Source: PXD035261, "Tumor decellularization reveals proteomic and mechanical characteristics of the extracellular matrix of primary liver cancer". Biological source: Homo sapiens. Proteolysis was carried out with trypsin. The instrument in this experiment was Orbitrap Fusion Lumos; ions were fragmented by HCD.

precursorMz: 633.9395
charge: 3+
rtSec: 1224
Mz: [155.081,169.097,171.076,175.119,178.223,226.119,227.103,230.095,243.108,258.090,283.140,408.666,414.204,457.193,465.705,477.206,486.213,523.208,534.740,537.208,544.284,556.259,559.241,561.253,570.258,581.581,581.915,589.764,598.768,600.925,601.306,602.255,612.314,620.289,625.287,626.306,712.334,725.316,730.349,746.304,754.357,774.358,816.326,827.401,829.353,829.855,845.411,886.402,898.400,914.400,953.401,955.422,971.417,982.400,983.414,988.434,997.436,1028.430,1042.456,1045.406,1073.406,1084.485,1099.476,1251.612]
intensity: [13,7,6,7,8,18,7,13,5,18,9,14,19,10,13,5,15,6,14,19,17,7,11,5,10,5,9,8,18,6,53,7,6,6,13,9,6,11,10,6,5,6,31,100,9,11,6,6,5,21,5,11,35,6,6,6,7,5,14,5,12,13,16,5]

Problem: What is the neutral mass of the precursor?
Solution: 1898.797 Da, i.e. (m/z − 1.00728) × 3.

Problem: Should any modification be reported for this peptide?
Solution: Reportable modification: yes; carbamidomethylation on C4, carbamidomethylation on C7 and carbamidomethylation on C9.

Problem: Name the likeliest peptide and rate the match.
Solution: GGQC(+57.02)RPC(+57.02)PC(+57.02)PEGPGSQR
Assignment confidence: high, 99%
Competing matches: none found

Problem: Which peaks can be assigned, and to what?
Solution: [(155.081, "int(GP)"), (175.119, "y_1"), (227.103, "int(PE)"), (230.095, "int(PC(+57.02)-CO)"), (243.108, "b_3"), (258.090, "int(PC(+57.02))"), (408.666, "b_7^2"), (414.204, "y_8^2"), (457.193, "b_8^2"), (537.208, "b_9^2"), (544.284, "y_5"), (559.241, "b_5"), (601.306, "y_6"), (712.334, "y_7-H2O"), (730.349, "y_7"), (816.326, "b_7"), (827.401, "y_8"), (829.353, "y_14^2"), (829.855, "y_14^2+i"), (1045.406, "a_9"), (1073.406, "b_9"), (1084.485, "y_10")]

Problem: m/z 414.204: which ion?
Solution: At m/z 414.204: y_8^2, corresponding to the last 8 residues (PEGPGSQR), charge 2+.

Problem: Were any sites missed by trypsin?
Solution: There are none.